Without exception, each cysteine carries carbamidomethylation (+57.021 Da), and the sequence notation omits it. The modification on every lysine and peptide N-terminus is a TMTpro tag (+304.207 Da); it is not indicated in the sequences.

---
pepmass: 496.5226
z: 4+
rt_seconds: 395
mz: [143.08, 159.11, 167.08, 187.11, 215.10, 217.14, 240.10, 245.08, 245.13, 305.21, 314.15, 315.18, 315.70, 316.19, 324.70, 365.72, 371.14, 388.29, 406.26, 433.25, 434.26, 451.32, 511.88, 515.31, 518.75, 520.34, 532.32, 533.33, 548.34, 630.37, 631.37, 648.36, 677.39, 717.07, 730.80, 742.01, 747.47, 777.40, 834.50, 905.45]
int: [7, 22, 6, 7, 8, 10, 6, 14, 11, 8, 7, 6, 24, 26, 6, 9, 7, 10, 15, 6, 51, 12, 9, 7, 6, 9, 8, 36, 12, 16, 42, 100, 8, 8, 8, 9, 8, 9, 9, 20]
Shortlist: {"EVDEQMLSVQS(-18.01)K": 0.90}
Molecular formula: C73[13C]14H145N17[15N]4O28S
Calculated monoisotopic mass: 1982.0640 Da
Precursor mass error: -1.3 ppm
Intensity explained: 77%
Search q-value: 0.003
Organism: Homo sapiens
Observed mass: 1982.061 Da
Assigned peaks: 159.11 = int(SV-CO); 187.11 = int(SV); 215.10 = int(VD); 217.14 = int(ML-CO); 245.08 = int(DE); 245.13 = int(ML); 305.21 = cleaved tag; 315.70 = y3-H2O++; 316.19 = y3-NH3++; 324.70 = y3++; 365.72 = y4-NH3++; 406.26 = a1; 434.26 = b1; 451.32 = y1; 515.31 = b2-H2O; 520.34 = y2; 533.33 = b2; 631.37 = y3-NH3; 648.36 = b3; 747.47 = y4; 777.40 = b4; 834.50 = y5; 905.45 = b5

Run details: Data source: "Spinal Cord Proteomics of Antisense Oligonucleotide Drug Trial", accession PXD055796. Sample from Homo sapiens. Sample conditions: run type: fraction series; material: spinal cord tissue; extract: high-pH reversed-phase peptide fraction; fraction: 62. Digestion enzyme: trypsin. Data were collected with HCD fragmentation on Orbitrap Astral.